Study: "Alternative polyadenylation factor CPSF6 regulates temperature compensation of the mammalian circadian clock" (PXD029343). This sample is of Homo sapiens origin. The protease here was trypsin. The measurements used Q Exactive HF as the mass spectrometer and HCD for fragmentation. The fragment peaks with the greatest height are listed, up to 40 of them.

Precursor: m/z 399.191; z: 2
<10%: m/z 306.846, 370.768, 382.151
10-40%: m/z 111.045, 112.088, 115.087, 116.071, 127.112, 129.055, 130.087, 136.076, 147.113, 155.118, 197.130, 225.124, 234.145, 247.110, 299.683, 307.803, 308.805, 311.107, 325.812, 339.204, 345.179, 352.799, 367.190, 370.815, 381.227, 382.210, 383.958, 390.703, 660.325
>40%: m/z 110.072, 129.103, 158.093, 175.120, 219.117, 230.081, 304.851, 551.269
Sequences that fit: {"M(ox)VTSESK": 0.95}
Bond coverage: 3 of 6 | Protein: Transferrin receptor protein 1 (TFRC, P02786) | Residues: 365-371 | Organism: Homo sapiens | Neutral mass: 796.367 Da | Stretches of unproven order: M1-V2, T3-E5
Peak labels: 147.11 (y1), 234.15 (y2), 551.27 (y5), 247.11 (b2), 129.10 (y1-18), 130.09 (y1-17), 345.18 (y3-18), 219.12 (a2), 367.19 (parent-64^2)